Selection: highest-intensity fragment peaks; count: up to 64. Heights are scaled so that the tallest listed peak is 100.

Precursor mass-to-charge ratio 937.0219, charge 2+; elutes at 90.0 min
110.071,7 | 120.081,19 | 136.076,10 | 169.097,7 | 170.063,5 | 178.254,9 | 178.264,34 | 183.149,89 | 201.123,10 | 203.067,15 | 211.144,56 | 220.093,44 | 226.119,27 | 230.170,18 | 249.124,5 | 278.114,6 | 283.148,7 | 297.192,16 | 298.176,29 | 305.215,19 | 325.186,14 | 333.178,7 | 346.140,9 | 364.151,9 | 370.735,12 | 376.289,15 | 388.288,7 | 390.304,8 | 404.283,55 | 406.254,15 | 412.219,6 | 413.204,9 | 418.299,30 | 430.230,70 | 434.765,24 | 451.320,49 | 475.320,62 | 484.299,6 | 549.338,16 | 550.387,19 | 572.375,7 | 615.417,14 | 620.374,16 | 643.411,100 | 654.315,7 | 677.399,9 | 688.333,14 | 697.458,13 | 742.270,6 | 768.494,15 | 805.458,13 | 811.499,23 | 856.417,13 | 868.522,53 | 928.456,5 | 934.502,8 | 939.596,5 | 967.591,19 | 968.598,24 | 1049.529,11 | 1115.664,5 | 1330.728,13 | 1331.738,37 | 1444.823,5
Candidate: (+304.21)-VAPAPAGVFTDIPISN
Certainty: high
Precursor error: -1.3 ppm
Matched intensity: 49%
Cleavages seen: 11 of 15
Protein match: Dihydrolipoyllysine-residue acetyltransferase component of pyruvate dehydrogenase complex, mitochondrial (Dlat, Q8BMF4)
Taxon: Mus musculus
Stretches of unproven order: P5-A6, F9-D11, S15-N16
Fragment annotation: 120.081 immonium F, 203.067 y2-NH3, 220.093 y2, 226.119 internal PAG, 298.176 internal PIS, 305.215 tag ion, 325.186 internal PAGV, 333.178 y3, 346.140 internal FTD-H2O, 364.151 internal FTD, 376.289 a1, 404.283 b1, 412.219 y4-H2O, 413.204 y4-NH3, 430.230 y4, 475.320 b2, 572.375 b3, 615.417 a4, 643.411 b4, 811.499 b6, 868.522 b7, 939.596 a8, 967.591 b8, 1330.728 b11

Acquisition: The material is from Mus musculus. Sample details: material: heart. The protease used was trypsin. The spectra come from Orbitrap Fusion Lumos, and fragmentation was by HCD.